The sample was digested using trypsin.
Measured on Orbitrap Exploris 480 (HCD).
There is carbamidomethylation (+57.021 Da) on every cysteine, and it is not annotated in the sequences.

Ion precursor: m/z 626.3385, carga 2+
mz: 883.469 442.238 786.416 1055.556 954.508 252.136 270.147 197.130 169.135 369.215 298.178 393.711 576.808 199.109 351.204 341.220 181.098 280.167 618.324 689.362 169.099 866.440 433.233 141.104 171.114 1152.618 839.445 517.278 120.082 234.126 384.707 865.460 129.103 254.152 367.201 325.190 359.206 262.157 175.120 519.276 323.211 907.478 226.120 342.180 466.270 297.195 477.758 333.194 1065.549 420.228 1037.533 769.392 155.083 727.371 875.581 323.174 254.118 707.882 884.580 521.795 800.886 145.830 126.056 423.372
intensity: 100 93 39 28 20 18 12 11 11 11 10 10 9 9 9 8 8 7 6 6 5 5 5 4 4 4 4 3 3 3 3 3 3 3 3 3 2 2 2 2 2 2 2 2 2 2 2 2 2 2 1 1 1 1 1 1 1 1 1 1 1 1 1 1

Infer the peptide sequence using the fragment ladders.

In neutral form, the 2+ precursor at m/z 626.3385 has a mass of 1250.662 Da.

y ions: C-terminus first, starting mass water plus a proton (19.018):
y1 175.120: +156.102 = R
y3 359.206: +184.086 = a gap consistent with P + S
y5 517.278: +158.072 = a gap consistent with A + S, or G + T
y6 618.324: +101.046 = T
y7 689.362: +71.038 = A
y8 786.416: +97.054 = P
y9 883.469: +97.053 = P
y10 954.508: +71.039 = A
y11 1055.556: +101.048 = T
y12 1152.618: +97.062 = P
Subtracting the last y ion from MH+: 99.05 = V

b series, read from the N-terminus, starting from a proton (1.007):
b2 197.130: +196.123 = a gap consistent with P + V
b3 298.178: +101.048 = T
b4 369.215: +71.037 = A
b5 466.270: +97.055 = P

These singly charged ions give only part of the sequence: VPTAPPAT[158.072][184.086]R.

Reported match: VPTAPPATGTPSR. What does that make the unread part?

158.072 = GT (calculated 158.069)
184.086 = PS (calculated 184.085)
Total: 1250.662 Da calculated, 1250.662 Da from the precursor.

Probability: 0.99
Interpreted peaks: int. AP-CO = 141.10 | int. AP = 169.10 | a2+ = 169.14 | int. PT-CO = 171.11 | y1+ = 175.12 | int. PT-H2O = 181.10 | b2+ = 197.13 | int. PT = 199.11 | int. PTA-H2O = 252.14 | int. PTA = 270.15 | b3-H2O+ = 280.17 | b3+ = 298.18 | a4+ = 341.22 | y3-NH3+ = 342.18 | b4-H2O+ = 351.20 | y3+ = 359.21 | int. PTAP = 367.20 | b4+ = 369.22 | y8-H2O++ = 384.71 | y8++ = 393.71 | y9-H2O++ = 433.23 | y9++ = 442.24 | b5+ = 466.27 | y10++ = 477.76 | y5+ = 517.28 | y11-H2O++ = 519.28 | y12++ = 576.81 | y6+ = 618.32 | y7+ = 689.36 | y8-NH3+ = 769.39 | y8+ = 786.42 | y9-H2O+ = 865.46 | y9-NH3+ = 866.44 | y9+ = 883.47 | y10+ = 954.51 | y11+ = 1055.56 | y12+ = 1152.62